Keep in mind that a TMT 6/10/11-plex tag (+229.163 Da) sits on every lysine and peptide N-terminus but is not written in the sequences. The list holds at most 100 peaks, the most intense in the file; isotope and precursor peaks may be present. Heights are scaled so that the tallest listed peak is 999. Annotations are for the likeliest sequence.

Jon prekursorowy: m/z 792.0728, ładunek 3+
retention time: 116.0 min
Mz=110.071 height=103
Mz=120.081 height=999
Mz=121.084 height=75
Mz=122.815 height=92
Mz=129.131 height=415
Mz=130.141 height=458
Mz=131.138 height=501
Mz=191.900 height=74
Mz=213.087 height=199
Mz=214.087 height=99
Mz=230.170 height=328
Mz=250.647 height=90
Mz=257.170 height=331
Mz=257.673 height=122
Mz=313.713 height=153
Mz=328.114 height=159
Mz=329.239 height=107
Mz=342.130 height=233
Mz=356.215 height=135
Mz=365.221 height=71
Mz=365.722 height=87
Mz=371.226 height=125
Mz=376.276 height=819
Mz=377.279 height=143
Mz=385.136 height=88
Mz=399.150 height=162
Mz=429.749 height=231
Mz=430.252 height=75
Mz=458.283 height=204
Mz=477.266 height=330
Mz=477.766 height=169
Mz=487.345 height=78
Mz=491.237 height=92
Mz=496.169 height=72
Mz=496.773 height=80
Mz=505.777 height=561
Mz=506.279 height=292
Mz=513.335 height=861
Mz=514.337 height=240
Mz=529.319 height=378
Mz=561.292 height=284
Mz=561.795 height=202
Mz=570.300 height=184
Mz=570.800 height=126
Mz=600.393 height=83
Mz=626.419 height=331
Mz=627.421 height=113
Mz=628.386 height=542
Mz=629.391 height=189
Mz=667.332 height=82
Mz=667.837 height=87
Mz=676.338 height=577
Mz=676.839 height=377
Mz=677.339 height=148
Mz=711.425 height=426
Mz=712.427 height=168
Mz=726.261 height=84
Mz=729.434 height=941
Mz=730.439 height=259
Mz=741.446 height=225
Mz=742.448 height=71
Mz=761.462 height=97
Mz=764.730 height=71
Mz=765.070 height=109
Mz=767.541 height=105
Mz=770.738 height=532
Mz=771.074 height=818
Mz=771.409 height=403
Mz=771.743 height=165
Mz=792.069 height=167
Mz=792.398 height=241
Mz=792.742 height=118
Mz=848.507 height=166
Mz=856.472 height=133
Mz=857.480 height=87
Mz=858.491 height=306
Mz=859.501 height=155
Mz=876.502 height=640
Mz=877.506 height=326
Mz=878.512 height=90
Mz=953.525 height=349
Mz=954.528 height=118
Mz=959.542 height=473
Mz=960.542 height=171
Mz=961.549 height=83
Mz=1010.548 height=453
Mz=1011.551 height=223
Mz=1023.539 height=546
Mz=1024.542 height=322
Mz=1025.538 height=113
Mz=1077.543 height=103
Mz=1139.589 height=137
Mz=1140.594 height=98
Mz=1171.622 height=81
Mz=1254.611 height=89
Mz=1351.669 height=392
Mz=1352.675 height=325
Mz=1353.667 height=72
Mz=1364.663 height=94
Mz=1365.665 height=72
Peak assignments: 376.28: y1 +K, 513.34: y2 +H, 257.17: y2^2+, 626.42: y3 +L, 313.71: y3^2+, 741.45: y4 +D, 371.23: y4^2+, 856.47: y5 +D, 953.53: y6 +P, 477.27: y6^2+, 1010.55: y7 +G, 505.78: y7^2+, 1139.59: y8 +E, 570.30: y8^2+, 1254.61: y9 +D, 1351.67: y10 +P, 676.34: y10^2+, 329.24: b1 +V, 458.28: b2 +E, 529.32: b3 +A, 628.39: b4 +V, 729.43: b5 +T, 876.50: b6 +F, 1023.54: b7 +M(ox), 1364.66: b10 +PDE, 496.77: y7-18^2+, 561.29: y8-18^2+, 667.33: y10-18^2+, 711.43: b5-18, 858.49: b6-18, 959.54: b7-64, 1171.62: b9-64, 600.39: a4, 848.51: a6, 770.74: parent-64^3+, 792.07: parent^3+, 213.09: PD internal, 328.11: PDD internal, 342.13: PDE internal, 385.14: GPDD internal, 399.15: PDEG internal, 110.07: H immonium, 120.08: F immonium, 230.17: cleaved tag, 129.13: tag reporter, 130.14: tag reporter, 131.14: tag reporter, 121.08: F immonium iso1, 257.67: y2^2+ iso1, 377.28: y1 iso1, 477.77: y6^2+ iso1, 506.28: y7^2+ iso1, 514.34: y2 iso1, 561.80: y8-18^2+ iso1, 570.80: y8^2+ iso1, 627.42: y3 iso1, 629.39: b4 iso1, 667.84: y10-18^2+ iso1, 676.84: y10^2+ iso1, 677.34: y10^2+ iso2, 712.43: b5-18 iso1, 730.44: b5 iso1, 742.45: y4 iso1, 771.07: parent-64^3+ iso1, 771.41: parent-64^3+ iso2, 771.74: parent-64^3+ iso3, 792.40: parent^3+ iso1, 857.48: y5 iso1, 859.50: b6-18 iso1, 877.51: b6 iso1, 878.51: b6 iso2, 954.53: y6 iso1, 960.54: b7-64 iso1, 961.55: b7-64 iso2, 1011.55: y7 iso1, 1024.54: b7 iso1, 1025.54: b7 iso2, 1140.59: y8 iso1, 1352.68: y10 iso1, 1353.67: y10 iso2, 1365.67: b10 iso1
Top candidate: VEAVTFM(ox)PDEGPDDLHK
Estimated confidence: very high, 99%
Runners-up: none
Modifications: oxidation on M7; Chemical formula: C99[13C]8H166N22[15N]2O34S; Theoretical neutral mass: 2373.1928 Da; Share of listed intensity explained: 92%; Protein: PTS system mannose-specific EIIAB component (manX, A0A0D6U8M1); Protein's organism: Lacticaseibacillus rhamnosus; Precursor neutral mass: 2373.197 Da

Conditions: The origin of the sample is Lacticaseibacillus rhamnosus. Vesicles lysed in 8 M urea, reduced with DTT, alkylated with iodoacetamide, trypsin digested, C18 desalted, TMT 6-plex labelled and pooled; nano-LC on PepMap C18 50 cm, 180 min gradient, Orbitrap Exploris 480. Sample details: strain: BS-Pro-8 (KCTC 15876BP); material: bacterial vesicles (extracellular vesicles and cell-derived vesicles, pooled); method: TMT 6-plex, nano-LC C18, Orbitrap Exploris 480; tmt channels: extracellular vesicles and cell-derived vesicles. The peptides come from proteins digested with trypsin. Ion dissociation was performed by HCD.